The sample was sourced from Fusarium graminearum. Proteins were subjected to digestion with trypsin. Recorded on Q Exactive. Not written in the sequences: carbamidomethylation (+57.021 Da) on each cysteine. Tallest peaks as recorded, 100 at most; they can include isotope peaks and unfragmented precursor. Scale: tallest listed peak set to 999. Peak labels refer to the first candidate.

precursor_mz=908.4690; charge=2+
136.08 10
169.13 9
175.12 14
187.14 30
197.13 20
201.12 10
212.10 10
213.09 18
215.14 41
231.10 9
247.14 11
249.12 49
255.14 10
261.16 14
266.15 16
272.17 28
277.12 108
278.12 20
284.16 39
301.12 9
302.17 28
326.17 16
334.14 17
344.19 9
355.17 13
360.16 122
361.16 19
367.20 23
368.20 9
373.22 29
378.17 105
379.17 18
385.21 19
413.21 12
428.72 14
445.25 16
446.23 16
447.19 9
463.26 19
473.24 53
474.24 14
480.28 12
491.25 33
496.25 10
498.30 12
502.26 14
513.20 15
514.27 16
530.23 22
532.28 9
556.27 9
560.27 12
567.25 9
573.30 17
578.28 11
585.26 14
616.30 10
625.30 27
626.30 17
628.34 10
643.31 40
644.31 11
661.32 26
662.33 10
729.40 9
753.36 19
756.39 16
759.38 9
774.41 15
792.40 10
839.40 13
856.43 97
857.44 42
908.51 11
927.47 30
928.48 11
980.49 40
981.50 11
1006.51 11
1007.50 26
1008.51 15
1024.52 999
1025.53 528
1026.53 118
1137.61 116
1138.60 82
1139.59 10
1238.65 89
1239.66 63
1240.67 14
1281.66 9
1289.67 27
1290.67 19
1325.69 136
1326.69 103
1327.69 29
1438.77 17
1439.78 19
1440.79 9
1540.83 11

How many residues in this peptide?
It has 16 residues.

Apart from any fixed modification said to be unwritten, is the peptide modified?
Negative.

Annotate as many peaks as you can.
175.12 [y1], 272.17 [y2], 373.22 [y3], 502.26 [y4], 573.30 [y5], 759.38 [y6], 856.43 [y7], 927.47 [y8], 1024.52 [y9], 1137.61 [y10], 1238.65 [y11], 1325.69 [y12], 1438.77 [y13], 277.12 [b2], 378.17 [b3], 491.25 [b4], 578.28 [b5], 255.14 [y2-NH3], 556.27 [y5-NH3], 839.40 [y7-NH3], 1006.51 [y9-H2O], 1007.50 [y9-NH3], 360.16 [b3-H2O], 473.24 [b4-H2O], 661.32 [b6-H2O], 774.41 [b7-H2O], 249.12 [a2], 463.26 [a4], 187.14 [int(TL-CO)], 197.13 [int(TL-H2O)], 201.12 [int(LS)], 213.09 [int(ET-H2O)], 215.14 [int(TL)], 231.10 [int(ET)], 266.15 [int(PAP)], 284.16 [int(TLS-H2O)], 302.17 [int(TLS)], 355.17 [int(APW)], 278.12 [b2 isotope], 361.16 [b3-H2O isotope], 379.17 [b3 isotope], 474.24 [b4-H2O isotope], 662.33 [b6-H2O isotope], 857.44 [y7 isotope], 928.48 [y8 isotope], 1008.51 [y9-NH3 isotope], 1025.53 [y9 isotope], 1026.53 [y9 2nd isotope], 1138.60 [y10 isotope], 1239.66 [y11 isotope], 1240.67 [y11 2nd isotope], 1326.69 [y12 isotope], 1327.69 [y12 2nd isotope], 1439.78 [y13 isotope], 1440.79 [y13 2nd isotope]

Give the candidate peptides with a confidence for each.
FETLSTLPAPWAETPR 99%

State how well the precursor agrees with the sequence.
The theoretical m/z is 908.4674, which gives an error of +1.7 ppm.

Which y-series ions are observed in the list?
y1, y2, y3, y4, y5, y6, y7, y8, y9, y10, y11, y12 and y13.